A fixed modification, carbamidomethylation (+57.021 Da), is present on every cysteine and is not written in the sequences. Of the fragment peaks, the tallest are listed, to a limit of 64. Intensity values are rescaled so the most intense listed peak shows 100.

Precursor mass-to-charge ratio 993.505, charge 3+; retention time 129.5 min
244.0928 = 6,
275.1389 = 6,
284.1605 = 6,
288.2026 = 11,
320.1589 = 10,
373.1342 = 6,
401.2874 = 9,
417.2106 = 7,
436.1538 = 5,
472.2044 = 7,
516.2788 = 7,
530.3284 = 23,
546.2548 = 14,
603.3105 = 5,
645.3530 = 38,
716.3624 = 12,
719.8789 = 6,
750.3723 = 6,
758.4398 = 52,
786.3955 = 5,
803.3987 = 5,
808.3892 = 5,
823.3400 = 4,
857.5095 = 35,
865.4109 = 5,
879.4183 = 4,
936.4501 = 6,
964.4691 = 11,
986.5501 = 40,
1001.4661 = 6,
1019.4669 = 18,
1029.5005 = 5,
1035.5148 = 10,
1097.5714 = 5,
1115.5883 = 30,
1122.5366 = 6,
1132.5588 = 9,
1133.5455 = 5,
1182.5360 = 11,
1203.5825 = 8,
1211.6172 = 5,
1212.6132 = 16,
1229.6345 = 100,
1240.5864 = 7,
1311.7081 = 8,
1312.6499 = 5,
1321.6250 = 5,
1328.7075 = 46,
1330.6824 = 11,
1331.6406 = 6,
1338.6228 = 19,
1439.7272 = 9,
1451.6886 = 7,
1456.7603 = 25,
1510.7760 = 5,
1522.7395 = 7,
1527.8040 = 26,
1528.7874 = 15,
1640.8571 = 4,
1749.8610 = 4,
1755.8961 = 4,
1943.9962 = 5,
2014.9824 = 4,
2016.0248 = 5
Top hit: GVYPVSFDVASTDIAQVNEEVIDELLR - 0.99
Chemical formula: C132H208N32O46; Monoisotopic mass: 2977.4920 Da; Intensity explained: 78%; Bonds covered: 23 of 26; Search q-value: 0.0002; Protein match: Pyruvate kinase (pyk, A0A9E4N6D8); Order not shown by the fragments: G1-Y3, L26-R27
Fragment ions: [(288.2026, "y2"), (401.2874, "y3"), (530.3284, "y4"), (645.3530, "y5"), (758.4398, "y6"), (857.5095, "y7"), (986.5501, "y8"), (1115.5883, "y9"), (1229.6345, "y10"), (1328.7075, "y11"), (1456.7603, "y12"), (1527.8040, "y13"), (1640.8571, "y14"), (1755.8961, "y15"), (1943.9962, "y17"), (320.1589, "b3"), (417.2106, "b4"), (516.2788, "b5"), (603.3105, "b6"), (750.3723, "b7"), (865.4109, "b8"), (964.4691, "b9"), (1035.5148, "b10"), (1122.5366, "b11"), (1338.6228, "b13"), (1451.6886, "b14"), (1522.7395, "b15"), (1749.8610, "b17"), (1097.5714, "y9-H2O"), (1211.6172, "y10-H2O"), (1212.6132, "y10-NH3"), (1439.7272, "y12-NH3"), (719.8789, "y12-H2O^2+"), (1510.7760, "y13-NH3"), (244.0928, "int. NE"), (284.1605, "int. PVS"), (373.1342, "int. NEE"), (472.2044, "int. VNEE"), (546.2548, "int. PVSFD")]

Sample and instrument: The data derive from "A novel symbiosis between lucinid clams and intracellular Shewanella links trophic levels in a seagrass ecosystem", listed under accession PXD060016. Gill proteins extracted in SDT buffer and digested with trypsin by FASP; 800 ng of peptides separated on a 75 cm C18 column with a 140 min gradient; Q Exactive HF data-dependent top-15 HCD acquisition. Recorded for this sample: organism: Loripes orbiculatus with symbionts (Candidatus Thiodiazotropha taylori, Shewanella sp.); material: gill tissue; setting: intertidal seagrass sediment. The digestion used trypsin. For these measurements the instrument was Q Exactive HF and fragmentation was done by HCD.